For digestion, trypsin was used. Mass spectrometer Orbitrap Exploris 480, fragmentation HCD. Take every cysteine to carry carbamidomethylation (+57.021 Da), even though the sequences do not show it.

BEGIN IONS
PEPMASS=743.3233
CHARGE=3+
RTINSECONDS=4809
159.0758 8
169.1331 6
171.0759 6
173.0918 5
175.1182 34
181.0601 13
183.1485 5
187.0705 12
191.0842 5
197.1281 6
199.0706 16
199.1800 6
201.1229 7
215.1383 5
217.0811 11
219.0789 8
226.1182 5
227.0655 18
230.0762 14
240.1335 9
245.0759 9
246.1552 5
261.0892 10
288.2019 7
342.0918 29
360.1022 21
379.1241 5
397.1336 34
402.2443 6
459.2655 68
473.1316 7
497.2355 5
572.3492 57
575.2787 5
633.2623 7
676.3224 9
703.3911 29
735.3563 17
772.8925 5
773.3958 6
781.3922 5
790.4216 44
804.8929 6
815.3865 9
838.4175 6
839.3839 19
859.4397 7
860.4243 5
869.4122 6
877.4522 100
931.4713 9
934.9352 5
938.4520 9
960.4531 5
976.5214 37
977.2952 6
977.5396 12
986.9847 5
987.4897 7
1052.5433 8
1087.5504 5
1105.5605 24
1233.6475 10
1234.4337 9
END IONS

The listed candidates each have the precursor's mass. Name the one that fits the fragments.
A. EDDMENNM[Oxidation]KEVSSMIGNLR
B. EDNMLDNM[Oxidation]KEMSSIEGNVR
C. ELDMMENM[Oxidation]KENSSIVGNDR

A

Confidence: 99%
Fragment assignments: y1 (175.1182), internal SM-CO (191.0842), a2 (217.0811), internal SM (219.0789), b2-H2O (227.0655), b2 (245.0759), internal ME (261.0892), y2 (288.2019), b3-H2O (342.0918), b3 (360.1022), y3 (402.2443), y4 (459.2655), b4-H2O (473.1316), y5 (572.3492), y6 (703.3911), y14-CH4SO(2+) (772.8925), y7-NH3 (773.3958), y7 (790.4216), y14(2+) (804.8929), y8-H2O (859.4397), y8-NH3 (860.4243), y15(2+) (869.4122), y8 (877.4522), y16(2+) (934.9352), y9 (976.5214), b8-H2O (977.2952), y10-H2O (1087.5504), y10 (1105.5605), y11 (1233.6475), b10-H2O (1234.4337)